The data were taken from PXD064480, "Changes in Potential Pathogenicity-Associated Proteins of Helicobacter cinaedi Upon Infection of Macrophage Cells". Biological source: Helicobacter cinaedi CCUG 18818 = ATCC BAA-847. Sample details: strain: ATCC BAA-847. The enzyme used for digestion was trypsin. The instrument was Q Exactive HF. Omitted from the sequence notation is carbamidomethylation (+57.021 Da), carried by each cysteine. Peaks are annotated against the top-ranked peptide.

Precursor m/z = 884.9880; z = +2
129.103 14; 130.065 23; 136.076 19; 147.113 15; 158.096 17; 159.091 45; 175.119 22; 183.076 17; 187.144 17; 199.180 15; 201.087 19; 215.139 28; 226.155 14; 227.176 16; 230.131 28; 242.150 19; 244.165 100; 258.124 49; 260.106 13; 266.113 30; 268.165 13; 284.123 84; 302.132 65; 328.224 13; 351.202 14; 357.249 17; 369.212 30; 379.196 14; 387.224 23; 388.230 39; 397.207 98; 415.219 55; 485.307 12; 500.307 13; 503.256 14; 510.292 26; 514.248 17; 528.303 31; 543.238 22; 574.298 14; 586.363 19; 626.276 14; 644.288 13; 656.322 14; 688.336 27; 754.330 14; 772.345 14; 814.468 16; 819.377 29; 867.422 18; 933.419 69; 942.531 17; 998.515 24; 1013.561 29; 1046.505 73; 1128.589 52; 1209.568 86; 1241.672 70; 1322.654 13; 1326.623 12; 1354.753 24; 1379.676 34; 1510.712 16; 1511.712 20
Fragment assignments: {"y1-H2O": 129.103, "y1": 147.113, "b2-H2O": 183.076, "internal-TL-CO": 187.144, "internal-LI-CO": 199.180, "b2": 201.087, "internal-TL": 215.139, "y2-H2O": 226.155, "internal-LI": 227.176, "internal-QI": 242.150, "y2": 244.165, "b3-H2O": 284.123, "b3": 302.132, "internal-TLI": 328.224, "y3": 357.249, "a4": 387.224, "b4-H2O": 397.207, "b4": 415.219, "y4": 485.307, "a5": 500.307, "b5-H2O": 510.292, "b5": 528.303, "y7": 814.468, "y8": 942.531, "y9": 1013.561, "y10": 1128.589, "y11": 1241.672, "y12": 1354.753}
Possible sequences:
1) EATLIIDAQDLTQIPK (confident)
Molecular formula: C78H133N19O27; Calculated mass: 1767.9618 Da; Backbone bonds with an ion: 12 of 15; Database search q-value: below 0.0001; Organism: Helicobacter cinaedi; Order not fixed by the main ion series: E1-A2, D10-T12